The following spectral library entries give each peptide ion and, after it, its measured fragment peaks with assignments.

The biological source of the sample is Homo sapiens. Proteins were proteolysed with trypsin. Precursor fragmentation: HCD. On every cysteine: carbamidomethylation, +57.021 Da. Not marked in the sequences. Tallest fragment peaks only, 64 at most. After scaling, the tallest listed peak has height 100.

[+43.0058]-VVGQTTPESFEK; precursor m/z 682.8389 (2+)
101.071 19 imm. Q
104.053 8
115.087 66 a1
129.102 14 y1-H2O
136.075 10
143.081 100 b1
147.113 15 y1
155.127 10
157.097 15 VG internal
171.149 14
172.072 16
174.124 11
185.127 11
186.087 14 GQ internal
199.144 13
212.103 7 QT-H2O internal
214.155 8 a2
228.134 8
230.114 5 QT internal
242.150 51 b2
243.109 10
256.165 10
258.145 7 y2-H2O
268.211 5
285.156 36 VGQ internal
292.129 34
297.156 10
299.172 19 b3
309.201 9
316.198 8
357.152 12
368.156 8
370.172 8
386.203 10 VGQT internal
423.223 9 y3
456.726 10
461.731 11
510.258 11 y4
524.750 8 y9-H2O^2
544.748 8
553.261 13 y10-H2O^2
556.757 6
602.795 16 y11-H2O^2
608.349 10
611.314 8 b6-H2O
611.799 8 y11^2
617.789 8
674.283 7
688.390 10
736.351 85 y6
744.413 7
745.413 9
837.399 43 y7
874.492 8
884.502 10
899.516 11
938.445 78 y8
941.470 20
956.461 10
1066.503 11 y9
1105.504 8
1106.500 9 y10-NH3
1123.525 72 y10
1222.593 32 y11
ID confidence: 99%

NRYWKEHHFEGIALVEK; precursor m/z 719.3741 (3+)
110.072 16 imm. H
129.103 27 y1-H2O
130.087 22 y1-NH3
147.113 36 y1
240.135 16
254.126 9 b2-NH3
258.146 47 y2-H2O
271.152 8 b2
275.126 5 HH internal
276.156 39 y2
285.136 6 HF internal
375.225 19 y3
488.309 9 y4
493.754 8
507.750 20 b7^2
524.263 5
553.773 5
556.941 12
559.346 8 y5
562.282 27
567.275 15 b8-H2O^2
571.815 37 y10^2
576.280 67 b8^2
620.294 6 b4
631.345 5 y11-H2O^2
635.816 14
640.346 17 y11^2
641.342 6
649.814 29 b9^2
700.334 5
713.371 15 p-H2O^3
713.703 36 p-NH3^3
714.359 28
714.838 12
729.454 13 y7
742.848 17 b11^2
748.391 13 b5
785.391 18
799.390 34 b12^2
820.911 11
825.902 5 b13-H2O^2
826.397 10 b13-NH3^2
834.907 100 b13^2
849.438 6 a6
858.494 24 y8
859.510 9
860.401 6 b6-NH3
877.442 39 b6
877.955 16
882.945 8
883.435 7
891.451 87 b14^2
927.490 9
932.476 8 b15-NH3^2
940.987 48 b15^2
986.494 8 a7
996.505 6 b16-H2O^2
997.490 7
1005.550 57
1006.005 41
1014.495 38 b7
1015.019 7
1142.625 11 y10
1151.552 6 b8
ID confidence: 99%